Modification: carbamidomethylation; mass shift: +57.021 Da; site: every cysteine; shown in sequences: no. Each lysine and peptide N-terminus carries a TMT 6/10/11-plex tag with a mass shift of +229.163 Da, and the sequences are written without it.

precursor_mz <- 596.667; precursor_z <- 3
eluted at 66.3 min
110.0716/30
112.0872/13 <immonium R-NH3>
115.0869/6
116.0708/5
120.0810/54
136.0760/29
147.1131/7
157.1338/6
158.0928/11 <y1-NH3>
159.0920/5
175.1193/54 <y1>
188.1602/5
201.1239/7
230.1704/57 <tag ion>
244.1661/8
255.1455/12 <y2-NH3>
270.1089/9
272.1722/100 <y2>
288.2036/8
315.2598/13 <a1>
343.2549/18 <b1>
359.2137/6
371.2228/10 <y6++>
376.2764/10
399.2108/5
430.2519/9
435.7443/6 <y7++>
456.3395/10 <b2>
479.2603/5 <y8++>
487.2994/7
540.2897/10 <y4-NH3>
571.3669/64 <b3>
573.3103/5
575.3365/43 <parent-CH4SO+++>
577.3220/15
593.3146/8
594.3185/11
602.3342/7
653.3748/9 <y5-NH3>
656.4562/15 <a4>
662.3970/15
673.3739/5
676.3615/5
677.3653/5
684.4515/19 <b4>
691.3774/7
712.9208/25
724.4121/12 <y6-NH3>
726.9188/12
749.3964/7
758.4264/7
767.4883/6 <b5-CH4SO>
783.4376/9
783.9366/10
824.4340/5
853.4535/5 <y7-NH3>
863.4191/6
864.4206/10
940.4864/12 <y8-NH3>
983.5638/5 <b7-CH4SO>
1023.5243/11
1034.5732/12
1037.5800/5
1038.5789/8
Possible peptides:
#1 ILDIM[+15.9949]SEAIREPR [0.99]
Modified residues: oxidation on M5; Formula: C74[13C]4H135N20[15N]O24S; Monoisotopic mass: 1786.9814 Da; Intensity explained: 54%; Protein: polyribonucleotide nucleotidyltransferase (PNPase, Q5U1D1); Protein positions: 584-596; Species: Drosophila melanogaster; Neutral mass: 1786.979 Da

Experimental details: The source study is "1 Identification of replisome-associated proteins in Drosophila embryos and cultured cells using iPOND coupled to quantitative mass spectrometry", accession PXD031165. The sample was taken from Drosophila melanogaster. Digestion protease: trypsin. The peptide ions were fragmented by HCD.